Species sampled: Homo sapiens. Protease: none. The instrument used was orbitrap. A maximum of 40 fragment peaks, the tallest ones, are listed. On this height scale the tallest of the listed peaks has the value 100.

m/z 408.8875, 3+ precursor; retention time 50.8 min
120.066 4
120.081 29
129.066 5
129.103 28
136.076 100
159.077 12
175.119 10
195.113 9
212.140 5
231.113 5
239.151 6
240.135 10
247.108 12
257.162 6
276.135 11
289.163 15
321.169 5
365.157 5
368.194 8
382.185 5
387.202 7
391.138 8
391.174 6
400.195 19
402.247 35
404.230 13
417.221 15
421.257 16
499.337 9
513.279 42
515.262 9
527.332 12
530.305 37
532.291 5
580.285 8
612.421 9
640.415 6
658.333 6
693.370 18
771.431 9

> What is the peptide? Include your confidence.
KQFQYQNRI
Estimated confidence: 99%

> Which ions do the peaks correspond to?
120.081 (b2-H2O++) | 136.076 (imm. Y) | 239.151 (b2-H2O) | 240.135 (b2-NH3) | 257.162 (b2) | 276.135 (QF internal) | 387.202 (b3-NH3) | 402.247 (y3) | 404.230 (b3) | 513.279 (y4-NH3) | 515.262 (b4-NH3) | 530.305 (y4) | 532.291 (b4) | 693.370 (y5)

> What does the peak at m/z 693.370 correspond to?
m/z 693.370 represents y5, namely the last 5 residues (YQNRI), charge 1+.

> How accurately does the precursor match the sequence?
Compared with the calculated m/z (408.8876), the error amounts to -0.4 ppm.